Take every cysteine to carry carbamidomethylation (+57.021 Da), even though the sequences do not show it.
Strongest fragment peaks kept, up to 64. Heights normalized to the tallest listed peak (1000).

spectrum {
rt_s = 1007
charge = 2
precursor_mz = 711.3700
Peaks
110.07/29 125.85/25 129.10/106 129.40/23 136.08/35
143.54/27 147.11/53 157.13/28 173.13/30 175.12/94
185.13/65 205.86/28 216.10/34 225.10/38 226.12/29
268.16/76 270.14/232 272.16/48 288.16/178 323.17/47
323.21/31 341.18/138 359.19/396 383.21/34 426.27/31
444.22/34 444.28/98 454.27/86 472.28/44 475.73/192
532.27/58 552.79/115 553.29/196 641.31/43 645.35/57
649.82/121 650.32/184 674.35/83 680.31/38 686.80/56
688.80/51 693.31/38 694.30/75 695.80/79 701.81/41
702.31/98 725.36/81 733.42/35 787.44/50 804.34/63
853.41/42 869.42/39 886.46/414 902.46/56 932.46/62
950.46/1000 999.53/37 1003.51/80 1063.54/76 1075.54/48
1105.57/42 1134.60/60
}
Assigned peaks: y1-H2O at 129.10; y1 at 147.11; internal IA-CO at 157.13; internal IA at 185.13; internal PQ at 226.12; b3-H2O at 270.14; internal SIA at 272.16; b3 at 288.16; b4-H2O at 341.18; b4 at 359.19; a5 at 444.28; b5-H2O at 454.27; b5 at 472.28; y9^2 at 475.73; y10^2 at 532.27; y6-H2O at 650.32; y7 at 725.36; y8 at 853.41; y9-CH4SO at 886.46; y9-H2O at 932.46; y9 at 950.46; y10 at 1063.54; y11 at 1134.60
Best candidate: SSIALPQGSM(ox)SSIK
Confidence: 90%
Modified residues: oxidation on M10; Monoisotopic mass: 1420.7232 Da; Precursor error: +1.6 ppm; Explained intensity: 63%; Bond coverage: 6 of 13; Observed mass: 1420.725 Da; Stretches of unproven order: S1-I3, G8-I13

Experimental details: The sample originates from Homo sapiens. Digestion: trypsin. Instrument for these spectra: Orbitrap Fusion Lumos.